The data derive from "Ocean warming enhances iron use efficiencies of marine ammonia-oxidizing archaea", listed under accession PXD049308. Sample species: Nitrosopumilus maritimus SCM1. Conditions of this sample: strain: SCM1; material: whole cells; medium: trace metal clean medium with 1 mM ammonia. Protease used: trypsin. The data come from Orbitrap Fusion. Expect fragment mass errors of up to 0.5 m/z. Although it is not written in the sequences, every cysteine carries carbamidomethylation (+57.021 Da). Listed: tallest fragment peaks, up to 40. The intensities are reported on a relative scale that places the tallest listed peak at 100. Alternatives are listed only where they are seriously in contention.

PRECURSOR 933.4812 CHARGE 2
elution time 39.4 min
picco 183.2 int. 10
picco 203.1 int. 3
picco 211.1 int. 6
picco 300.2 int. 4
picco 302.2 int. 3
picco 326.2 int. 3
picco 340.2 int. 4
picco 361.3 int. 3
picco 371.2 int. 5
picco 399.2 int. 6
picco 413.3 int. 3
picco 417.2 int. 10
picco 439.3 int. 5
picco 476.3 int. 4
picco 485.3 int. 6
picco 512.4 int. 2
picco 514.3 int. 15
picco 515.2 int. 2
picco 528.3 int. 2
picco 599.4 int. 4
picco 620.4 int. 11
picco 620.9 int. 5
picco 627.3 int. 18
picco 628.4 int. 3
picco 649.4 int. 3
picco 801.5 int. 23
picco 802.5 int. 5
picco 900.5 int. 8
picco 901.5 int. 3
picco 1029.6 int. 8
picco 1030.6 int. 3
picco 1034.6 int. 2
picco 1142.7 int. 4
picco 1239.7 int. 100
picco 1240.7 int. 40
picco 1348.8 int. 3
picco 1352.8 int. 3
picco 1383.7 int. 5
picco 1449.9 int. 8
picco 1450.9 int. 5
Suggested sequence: SDVDPIPIEVPIDDVSR
ID confidence: very high, 99%
Intensity explained: 81% | Bonds covered: 11 of 16 | From protein: Arsenite methyltransferase (Nmar_0565, A9A248) | Organism: Nitrosopumilus maritimus | Order not shown by the fragments: S1-D2, P11-D13, V15-R17
Explained peaks:
picco 183.2 int. 10 (?)
picco 203.1 int. 3 (b2)
picco 211.1 int. 6 (?)
picco 300.2 int. 4 (?)
picco 302.2 int. 3 (b3)
picco 326.2 int. 3 (?)
picco 340.2 int. 4 (?)
picco 361.3 int. 3 (y3)
picco 371.2 int. 5 (?)
picco 399.2 int. 6 (b4-H2O)
picco 413.3 int. 3 (?)
picco 417.2 int. 10 (b4)
picco 439.3 int. 5 (?)
picco 476.3 int. 4 (y4)
picco 485.3 int. 6 (?)
picco 512.4 int. 2 (?)
picco 514.3 int. 15 (b5)
picco 515.2 int. 2 (b5 M+1)
picco 528.3 int. 2 (?)
picco 599.4 int. 4 (a6)
picco 620.4 int. 11 (y11^2+)
picco 620.9 int. 5 (?)
picco 627.3 int. 18 (b6)
picco 628.4 int. 3 (b6 M+1)
picco 649.4 int. 3 (?)
picco 801.5 int. 23 (y7)
picco 802.5 int. 5 (y7 M+1)
picco 900.5 int. 8 (y8)
picco 901.5 int. 3 (y8 M+1)
picco 1029.6 int. 8 (y9)
picco 1030.6 int. 3 (y9 M+1)
picco 1034.6 int. 2 (?)
picco 1142.7 int. 4 (y10)
picco 1239.7 int. 100 (y11)
picco 1240.7 int. 40 (y11 M+1)
picco 1348.8 int. 3 (?)
picco 1352.8 int. 3 (y12)
picco 1383.7 int. 5 (?)
picco 1449.9 int. 8 (y13)
picco 1450.9 int. 5 (y13 M+1)